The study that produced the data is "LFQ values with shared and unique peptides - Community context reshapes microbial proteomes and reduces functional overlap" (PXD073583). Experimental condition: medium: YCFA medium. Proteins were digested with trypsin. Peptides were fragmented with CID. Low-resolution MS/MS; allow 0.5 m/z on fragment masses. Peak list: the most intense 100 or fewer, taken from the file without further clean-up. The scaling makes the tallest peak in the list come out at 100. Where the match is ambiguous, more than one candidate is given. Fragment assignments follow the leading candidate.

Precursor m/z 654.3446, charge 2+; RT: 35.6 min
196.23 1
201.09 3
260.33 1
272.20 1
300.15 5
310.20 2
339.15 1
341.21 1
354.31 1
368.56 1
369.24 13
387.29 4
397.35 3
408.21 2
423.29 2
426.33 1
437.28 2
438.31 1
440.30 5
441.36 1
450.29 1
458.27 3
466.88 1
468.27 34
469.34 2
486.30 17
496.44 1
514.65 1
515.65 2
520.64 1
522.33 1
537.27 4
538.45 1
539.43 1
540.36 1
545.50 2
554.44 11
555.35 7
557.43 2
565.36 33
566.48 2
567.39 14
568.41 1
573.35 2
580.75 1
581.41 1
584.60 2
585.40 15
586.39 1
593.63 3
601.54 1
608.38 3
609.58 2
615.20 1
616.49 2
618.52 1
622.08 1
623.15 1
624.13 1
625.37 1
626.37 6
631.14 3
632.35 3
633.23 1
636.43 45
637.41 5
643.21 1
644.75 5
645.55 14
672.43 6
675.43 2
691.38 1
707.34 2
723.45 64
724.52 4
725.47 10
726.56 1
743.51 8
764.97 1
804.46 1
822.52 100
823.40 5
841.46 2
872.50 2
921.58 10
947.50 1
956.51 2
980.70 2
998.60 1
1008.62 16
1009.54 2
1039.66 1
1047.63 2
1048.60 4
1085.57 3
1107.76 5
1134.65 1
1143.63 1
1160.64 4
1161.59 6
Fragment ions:
310.20: y2 +YK
397.35: y3 +S
468.27: y4 +A
565.36: y5 +P
636.43: y6 +A
723.45: y7 +S
822.52: y8 +V
921.58: y9 +V
1008.62: y10 +S
1107.76: y11 +V
554.44: y11^2
201.09: b2 +AE
300.15: b3 +V
387.29: b4 +S
486.30: b5 +V
585.40: b6 +V
672.43: b7 +S
743.51: b8 +A
1161.59: b12
369.24: b4-H2O
567.39: b6-H2O
725.47: b8-H2O
458.27: a5
557.43: a6
645.55: p-H2O^2
469.34: y4 iso1
566.48: y5 iso1
568.41: b6-H2O iso1
586.39: b6 iso1
637.41: y6 iso1
724.52: y7 iso1
726.56: b8-H2O iso1
823.40: y8 iso1
1009.54: y10 iso1
Leading candidate: AEVSVVSAPASYK
Est. probability: 99%
Formula: C58H94N14O20; Calculated mass: 1306.6769 Da; Source protein: 1,4-alpha-glucan branching enzyme (SAMN02745229_00033, A0A1M5PM82); Residues: 217-229; Organism: Butyrivibrio fibrisolvens; Observed mass: 1306.675 Da